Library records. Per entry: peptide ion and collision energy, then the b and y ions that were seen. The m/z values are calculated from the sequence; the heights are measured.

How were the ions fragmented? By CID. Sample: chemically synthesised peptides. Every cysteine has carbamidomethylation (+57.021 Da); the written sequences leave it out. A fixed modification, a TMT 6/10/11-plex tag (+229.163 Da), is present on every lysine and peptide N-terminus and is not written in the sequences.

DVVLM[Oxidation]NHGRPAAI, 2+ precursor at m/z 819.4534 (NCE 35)
274.176 1 y3
345.197 66 b1
371.229 13 y4
444.266 51 b2
491.748 2 y9 2+
527.330 9 y5
543.334 71 b3
548.290 4 y10 2+
556.292 3 b8 2+
584.352 41 y6
597.824 2 y11 2+
634.343 85 b9 2+
647.358 13 y12 2+
656.418 45 b4
682.869 4 b10 2+
718.388 32 b11 2+
721.410 66 y7
753.906 100 b12 2+
803.453 19 b5
835.453 37 y8
917.496 14 b6
982.489 25 y9
1054.555 22 b7
1095.573 38 y10
1111.577 5 b8
1194.641 24 y11
1267.678 14 b9
1293.710 24 y12

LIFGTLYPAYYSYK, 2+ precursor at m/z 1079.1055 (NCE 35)
343.254 12 b1
376.276 18 y1
456.338 18 b2
539.339 8 y2
603.407 14 b3
626.371 13 y3
660.428 10 b4
761.476 29 b5
777.906 1 y11 2+
789.434 13 y4
874.560 43 b6
952.498 11 y5
1023.535 5 y6
1037.623 62 b7
1120.588 100 y7
1205.713 4 b9
1283.651 45 y8
1368.776 4 b10
1396.735 12 y9
1497.783 5 y10
1531.840 3 b11
1554.804 15 y11
1618.872 2 b12
1701.873 16 y12
1781.935 1 b13
1814.957 7 y13

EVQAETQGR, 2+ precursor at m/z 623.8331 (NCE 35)
175.119 2 y1
231.127 2 y4 2+
232.140 4 y2
331.167 20 y6 2+
359.213 50 b1
360.199 18 y3
395.196 2 y7 2+
444.730 5 y8 2+
458.281 37 b2
461.247 71 y4
586.340 67 b3
590.289 16 y5
657.377 43 b4
661.326 31 y6
786.419 100 b5
789.385 34 y7
887.467 23 b6
888.453 72 y8
1015.526 21 b7
1072.547 22 b8

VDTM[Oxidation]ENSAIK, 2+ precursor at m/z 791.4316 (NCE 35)
329.239 22 b1
376.276 75 y1
444.266 100 b2
445.761 21 y6 2+
489.360 25 y2
545.313 17 b3
560.397 17 y3
569.802 3 y8 2+
647.429 12 y4
692.349 15 b4
761.472 44 y5
821.391 16 b5
890.514 15 y6
935.434 9 b6
1022.466 5 b7
1037.550 6 y7
1093.503 18 b8
1138.598 46 y8
1206.587 42 b9
1253.625 23 y9

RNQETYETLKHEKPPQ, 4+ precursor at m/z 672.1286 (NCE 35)
244.129 10 y2
250.661 1 b2 2+
314.690 3 b3 2+
341.182 32 y3
379.211 7 b4 2+
386.271 4 b1
429.735 5 b5 2+
482.774 7 y6 2+
500.314 4 b2
511.267 4 b6 2+
512.648 3 y9 3+
574.658 33 b10 3+
575.788 22 b7 2+
610.017 2 y11 3+
620.344 22 b11 3+
626.312 11 b8 2+
628.373 8 b3
643.700 8 y12 3+
661.403 42 y7 2+
663.358 38 b12 3+
682.854 6 b9 2+
698.440 20 y4
717.945 6 y8 2+
729.400 2 y14 3+
757.415 3 b4
767.414 11 y15 3+
768.469 18 y9 2+
782.444 100 b13 3+
814.795 4 b14 3+
827.482 10 y5
832.990 12 y10 2+
847.146 1 b15 3+
858.463 2 b5
861.483 16 b10 2+
914.522 11 y11 2+
930.012 13 b11 2+
964.541 16 y6
994.534 10 b12 2+
1021.526 2 b6
1029.567 2 y13 2+
1093.597 4 y14 2+
1150.569 4 b7
1364.701 1 b9

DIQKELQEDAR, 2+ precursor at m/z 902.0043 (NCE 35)
345.197 6 b1
361.183 3 y3
430.709 1 y7 2+
458.281 2 b2
490.226 1 y4
536.824 1 b5 2+
586.340 3 b3
593.366 2 b6 2+
609.338 1 y8 2+
618.284 2 y5
657.395 4 b7 2+
673.367 2 y9 2+
721.916 3 b8 2+
729.909 100 y10 2+
731.368 20 y6
779.430 16 b9 2+
814.948 12 b10 2+
860.411 5 y7
943.598 4 b4
1072.640 12 b5
1185.724 4 b6
1217.669 3 y8
1313.783 3 b7
1345.727 2 y9
1442.826 7 b8
1458.811 5 y10
1557.852 81 b9
1628.890 6 b10